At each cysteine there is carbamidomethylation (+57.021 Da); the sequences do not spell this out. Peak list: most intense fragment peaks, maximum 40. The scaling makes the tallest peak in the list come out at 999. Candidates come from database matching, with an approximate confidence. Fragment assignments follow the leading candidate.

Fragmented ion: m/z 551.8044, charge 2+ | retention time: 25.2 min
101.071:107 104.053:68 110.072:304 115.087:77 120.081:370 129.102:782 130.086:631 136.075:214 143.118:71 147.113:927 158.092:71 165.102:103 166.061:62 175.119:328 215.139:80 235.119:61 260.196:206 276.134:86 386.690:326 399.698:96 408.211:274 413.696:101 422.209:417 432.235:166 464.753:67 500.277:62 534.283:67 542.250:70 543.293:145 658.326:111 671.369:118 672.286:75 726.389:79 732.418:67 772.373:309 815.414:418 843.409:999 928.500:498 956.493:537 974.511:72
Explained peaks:
147.113  y1 +K
260.196  y2 +L
671.369  y6
276.134  b2 +FQ
432.235  b3 +R
658.326  b5 +PE
772.373  b6 +N
386.690  b6++
843.409  b7 +A
422.209  b7++
956.493  b8 +L
129.102  y1-H2O
130.086  y1-NH3
413.696  b7-NH3++
815.414  a7
928.500  a8
543.293  precursor-NH3++
101.071  imm. Q
120.081  imm. F
Candidate peptides: {"FQRPENALK": 0.99}
Modified residues: none; Theoretical neutral mass: 1101.5931 Da; Error: +1.0 ppm; Explained intensity: 75%; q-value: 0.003; From protein: Eukaryotic translation initiation factor 3 subunit A (EIF3A, Q14152); Location: 5-13; Protein's organism: Homo sapiens; Residues whose order the peaks leave open: F1-Q2, P4-E5

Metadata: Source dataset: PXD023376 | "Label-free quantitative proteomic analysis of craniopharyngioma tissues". Sampled organism(s): Homo sapiens. Sample details: material: tumor tissue; clinical group: adamantinomatous craniopharyngioma. The enzyme used for digestion was trypsin. Peptides were fragmented with HCD and the spectra were recorded on Q Exactive Plus.